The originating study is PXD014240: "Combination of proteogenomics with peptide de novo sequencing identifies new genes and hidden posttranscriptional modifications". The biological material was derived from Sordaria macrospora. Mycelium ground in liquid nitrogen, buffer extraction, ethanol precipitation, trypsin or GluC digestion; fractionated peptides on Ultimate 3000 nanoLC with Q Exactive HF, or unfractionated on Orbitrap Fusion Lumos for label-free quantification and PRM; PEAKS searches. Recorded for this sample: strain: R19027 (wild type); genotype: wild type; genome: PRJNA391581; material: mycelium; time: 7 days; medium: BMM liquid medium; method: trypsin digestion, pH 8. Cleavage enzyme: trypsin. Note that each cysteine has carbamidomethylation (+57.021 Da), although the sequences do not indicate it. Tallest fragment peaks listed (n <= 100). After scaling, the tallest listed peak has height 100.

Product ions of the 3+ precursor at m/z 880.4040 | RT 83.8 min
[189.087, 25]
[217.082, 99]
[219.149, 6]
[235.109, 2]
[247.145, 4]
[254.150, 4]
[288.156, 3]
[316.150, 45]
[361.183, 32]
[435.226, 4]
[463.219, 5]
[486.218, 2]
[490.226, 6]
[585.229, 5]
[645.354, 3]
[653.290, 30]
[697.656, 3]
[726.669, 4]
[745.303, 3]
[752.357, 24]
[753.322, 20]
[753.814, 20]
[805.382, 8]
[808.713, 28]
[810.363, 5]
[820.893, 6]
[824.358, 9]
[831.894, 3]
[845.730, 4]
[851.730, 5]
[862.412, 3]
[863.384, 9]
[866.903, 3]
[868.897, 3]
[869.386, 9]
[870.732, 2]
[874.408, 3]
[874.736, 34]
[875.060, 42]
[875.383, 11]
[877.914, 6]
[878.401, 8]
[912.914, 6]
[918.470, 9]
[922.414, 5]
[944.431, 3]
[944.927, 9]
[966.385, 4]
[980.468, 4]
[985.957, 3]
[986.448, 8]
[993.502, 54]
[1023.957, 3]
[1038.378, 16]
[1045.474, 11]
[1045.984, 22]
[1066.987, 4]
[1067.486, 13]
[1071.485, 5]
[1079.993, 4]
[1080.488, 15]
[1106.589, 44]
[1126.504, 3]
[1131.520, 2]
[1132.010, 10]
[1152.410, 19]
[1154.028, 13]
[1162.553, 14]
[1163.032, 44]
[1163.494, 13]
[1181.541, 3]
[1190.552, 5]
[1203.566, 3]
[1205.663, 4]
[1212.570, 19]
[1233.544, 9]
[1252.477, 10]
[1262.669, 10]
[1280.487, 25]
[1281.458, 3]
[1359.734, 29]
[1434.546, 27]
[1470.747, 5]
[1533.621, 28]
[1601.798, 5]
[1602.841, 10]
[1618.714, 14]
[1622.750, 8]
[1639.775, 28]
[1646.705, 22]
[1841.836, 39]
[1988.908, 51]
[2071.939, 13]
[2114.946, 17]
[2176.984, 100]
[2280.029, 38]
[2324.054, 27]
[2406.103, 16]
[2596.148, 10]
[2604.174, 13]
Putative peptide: SEVFSTFSDNQPGVLIQVYEGER plus a calcium ion in place of two protons (+37.947 Da), site not determined (prob. 0.90)
Precursor neutral mass: 2638.190 Da
Fragment annotation: 189.087 (a2) | 217.082 (b2) | 219.149 (int(VF-CO)) | 235.109 (int(FS)) | 247.145 (int(VF)) | 254.150 (int(PGV)) | 288.156 (a3) | 316.150 (b3) | 361.183 (y3) | 435.226 (a4) | 463.219 (b4) | 490.226 (y4) | 653.290 (y5) | 752.357 (y6) | 862.412 (y7-H2O) | 863.384 (y7-NH3) | 868.897 (y15-H2O(2+)) | 869.386 (y15-NH3(2+)) | 874.408 (prec-H2O(3+)) | 874.736 (prec-NH3(3+)) | 877.914 (y15(2+)) | 912.914 (y16-NH3(2+)) | 985.957 (y17-H2O(2+)) | 986.448 (y17-NH3(2+)) | 993.502 (y8) | 1038.378 (b9) | 1045.474 (y18(2+)) | 1045.984 (y18(2+) 13C) | 1079.993 (y19-H2O(2+)) | 1080.488 (y19-NH3(2+)) | 1106.589 (y9) | 1152.410 (b10) | 1154.028 (y20-NH3(2+)) | 1205.663 (y10) | 1252.477 (a11) | 1262.669 (y11) | 1280.487 (b11) | 1359.734 (y12) | 1434.546 (b13) | 1470.747 (y13-NH3) | 1533.621 (b14) | 1618.714 (a15) | 1646.705 (b15) | 1841.836 (y16) | 1988.908 (y17) | 2071.939 (y18-H2O) | 2176.984 (y19) | 2324.054 (y20) | 2406.103 (y21-NH3)